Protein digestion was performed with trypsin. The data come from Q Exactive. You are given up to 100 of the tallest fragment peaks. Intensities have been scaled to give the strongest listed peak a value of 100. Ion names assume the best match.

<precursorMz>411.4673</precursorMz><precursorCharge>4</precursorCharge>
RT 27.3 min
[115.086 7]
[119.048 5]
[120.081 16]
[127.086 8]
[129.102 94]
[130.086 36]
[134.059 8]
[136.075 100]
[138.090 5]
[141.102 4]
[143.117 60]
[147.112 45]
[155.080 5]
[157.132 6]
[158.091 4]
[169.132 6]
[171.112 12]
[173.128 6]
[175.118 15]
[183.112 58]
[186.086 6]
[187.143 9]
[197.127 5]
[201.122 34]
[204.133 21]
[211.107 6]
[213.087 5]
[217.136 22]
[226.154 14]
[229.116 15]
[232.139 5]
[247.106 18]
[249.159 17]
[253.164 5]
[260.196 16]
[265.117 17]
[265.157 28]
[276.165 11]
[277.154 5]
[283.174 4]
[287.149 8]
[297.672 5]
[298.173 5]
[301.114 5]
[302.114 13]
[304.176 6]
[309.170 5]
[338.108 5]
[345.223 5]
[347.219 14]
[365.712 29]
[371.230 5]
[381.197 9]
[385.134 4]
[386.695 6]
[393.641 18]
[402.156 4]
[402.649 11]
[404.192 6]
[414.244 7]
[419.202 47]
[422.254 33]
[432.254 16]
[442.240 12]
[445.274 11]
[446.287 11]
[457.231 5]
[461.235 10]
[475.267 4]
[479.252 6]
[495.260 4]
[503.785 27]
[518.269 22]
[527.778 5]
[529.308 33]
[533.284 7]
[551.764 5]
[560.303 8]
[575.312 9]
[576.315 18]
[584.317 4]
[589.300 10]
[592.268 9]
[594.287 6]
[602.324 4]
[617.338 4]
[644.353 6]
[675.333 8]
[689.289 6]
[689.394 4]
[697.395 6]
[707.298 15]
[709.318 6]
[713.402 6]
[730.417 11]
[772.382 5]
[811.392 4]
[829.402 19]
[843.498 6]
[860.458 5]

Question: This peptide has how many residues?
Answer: It has 15 residues.

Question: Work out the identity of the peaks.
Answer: 147.112 y1 +K, 260.196 y2 +L, 445.274 y4 +GQ, 560.303 y5 +D, 675.333 y6 +D, 772.382 y7 +P, 386.695 y7^2, 829.402 y8 +G, 479.252 y9^2 +K, 527.778 y10^2 +P, 171.112 b2 +AV, 589.300 b5 +FRD, 419.202 b12^3, 129.102 y1-H2O, 130.086 y1-NH3, 371.230 y3-NH3, 811.392 y8-H2O, 143.117 a2, 283.174 int. PKG, 301.114 int. DGQ, 385.134 int. GPDD, 518.269 int. VFRD, 120.081 immonium F

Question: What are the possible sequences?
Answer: AVFRDPKGPDDGQLK (99%)

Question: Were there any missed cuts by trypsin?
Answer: The enzyme failed to cut after R4 and K7, giving a count of 2.